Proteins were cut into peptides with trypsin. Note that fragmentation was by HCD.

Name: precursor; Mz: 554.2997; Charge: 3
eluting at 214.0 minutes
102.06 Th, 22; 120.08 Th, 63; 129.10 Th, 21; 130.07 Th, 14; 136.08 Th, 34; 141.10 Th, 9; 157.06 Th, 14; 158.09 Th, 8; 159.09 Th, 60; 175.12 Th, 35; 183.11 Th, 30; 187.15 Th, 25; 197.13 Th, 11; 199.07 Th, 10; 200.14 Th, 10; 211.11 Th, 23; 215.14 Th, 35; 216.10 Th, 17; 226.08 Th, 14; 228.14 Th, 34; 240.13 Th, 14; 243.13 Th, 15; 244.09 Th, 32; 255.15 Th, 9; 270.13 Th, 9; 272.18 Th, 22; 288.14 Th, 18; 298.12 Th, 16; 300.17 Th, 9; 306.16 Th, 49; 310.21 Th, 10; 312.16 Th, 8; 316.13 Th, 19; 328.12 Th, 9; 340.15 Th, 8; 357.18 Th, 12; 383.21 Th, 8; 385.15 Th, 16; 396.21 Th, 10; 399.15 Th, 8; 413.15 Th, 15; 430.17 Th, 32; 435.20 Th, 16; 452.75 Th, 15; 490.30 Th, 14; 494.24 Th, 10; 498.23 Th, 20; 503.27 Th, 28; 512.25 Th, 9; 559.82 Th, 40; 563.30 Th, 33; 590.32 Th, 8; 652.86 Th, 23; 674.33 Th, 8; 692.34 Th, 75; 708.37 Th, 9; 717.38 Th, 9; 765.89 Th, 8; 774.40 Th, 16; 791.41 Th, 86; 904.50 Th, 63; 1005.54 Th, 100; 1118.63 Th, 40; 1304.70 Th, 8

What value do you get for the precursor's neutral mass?
M = (m/z − 1.00728) × 3 = 1659.877 Da.

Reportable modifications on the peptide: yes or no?
No modifications to list.

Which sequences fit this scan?
INEWLTLVEKEMR
Probability correct: 99%

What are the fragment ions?
102.06: imm. E; 158.09: y1-17; 159.09: imm. W; 175.12: y1; 187.15: internal LT-28; 197.13: internal LT-18; 200.14: a2; 211.11: b2-17; 215.14: internal LT; 216.10: internal NE-28; 226.08: internal NE-18; 228.14: b2; 244.09: internal NE; 272.18: internal WL-28; 288.14: internal EW-28; 298.12: internal EW-18; 300.17: internal WL; 306.16: y2; 316.13: internal EW; 340.15: b3-17; 357.18: b3; 396.21: y6^2; 430.17: internal NEW; 435.20: y3; 452.75: y7^2; 503.27: y8^2; 559.82: y9^2; 563.30: y4; 652.86: y10^2; 674.33: y5-18; 692.34: y5; 708.37: y11-18^2; 717.38: y11^2; 765.89: y12-17^2; 774.40: y12^2; 791.41: y6; 904.50: y7; 1005.54: y8; 1118.63: y9; 1304.70: y10

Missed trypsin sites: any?
Yes, 1: after K10.